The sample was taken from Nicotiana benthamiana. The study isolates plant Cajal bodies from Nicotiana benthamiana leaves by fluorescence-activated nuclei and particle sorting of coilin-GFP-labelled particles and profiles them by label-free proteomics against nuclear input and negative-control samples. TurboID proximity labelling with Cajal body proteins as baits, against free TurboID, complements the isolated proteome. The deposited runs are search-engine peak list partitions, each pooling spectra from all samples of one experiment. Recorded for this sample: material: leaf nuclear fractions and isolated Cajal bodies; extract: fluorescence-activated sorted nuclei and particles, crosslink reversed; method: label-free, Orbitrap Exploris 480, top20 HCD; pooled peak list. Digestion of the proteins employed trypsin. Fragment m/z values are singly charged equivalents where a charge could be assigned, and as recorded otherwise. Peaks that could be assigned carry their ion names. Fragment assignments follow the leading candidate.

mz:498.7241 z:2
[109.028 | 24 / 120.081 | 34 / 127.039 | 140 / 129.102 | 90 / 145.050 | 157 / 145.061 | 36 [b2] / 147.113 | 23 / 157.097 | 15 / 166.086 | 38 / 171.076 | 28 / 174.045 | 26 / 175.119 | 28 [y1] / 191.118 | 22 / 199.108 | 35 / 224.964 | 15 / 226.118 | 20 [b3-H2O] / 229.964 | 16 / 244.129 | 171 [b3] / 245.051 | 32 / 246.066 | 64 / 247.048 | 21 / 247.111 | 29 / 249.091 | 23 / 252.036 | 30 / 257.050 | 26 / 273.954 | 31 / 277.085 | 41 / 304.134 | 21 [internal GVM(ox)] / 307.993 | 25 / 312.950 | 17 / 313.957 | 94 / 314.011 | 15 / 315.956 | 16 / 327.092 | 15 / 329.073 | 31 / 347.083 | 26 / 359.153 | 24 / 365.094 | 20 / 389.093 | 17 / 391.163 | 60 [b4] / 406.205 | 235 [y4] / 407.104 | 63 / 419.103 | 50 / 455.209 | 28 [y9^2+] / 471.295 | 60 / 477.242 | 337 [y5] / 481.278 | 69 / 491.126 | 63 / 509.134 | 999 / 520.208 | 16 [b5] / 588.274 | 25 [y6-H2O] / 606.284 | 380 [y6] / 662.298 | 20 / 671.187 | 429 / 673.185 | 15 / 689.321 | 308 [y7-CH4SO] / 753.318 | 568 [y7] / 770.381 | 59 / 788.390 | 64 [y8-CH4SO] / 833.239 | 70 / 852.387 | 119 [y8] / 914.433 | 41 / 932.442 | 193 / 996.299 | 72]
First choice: SGVM(ox)EAGSSR - high, 99%
Chemical formula: C37H65N13O17S | Backbone bonds with an ion: 7 of 9 | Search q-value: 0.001 | Order taken from the database: G7-S9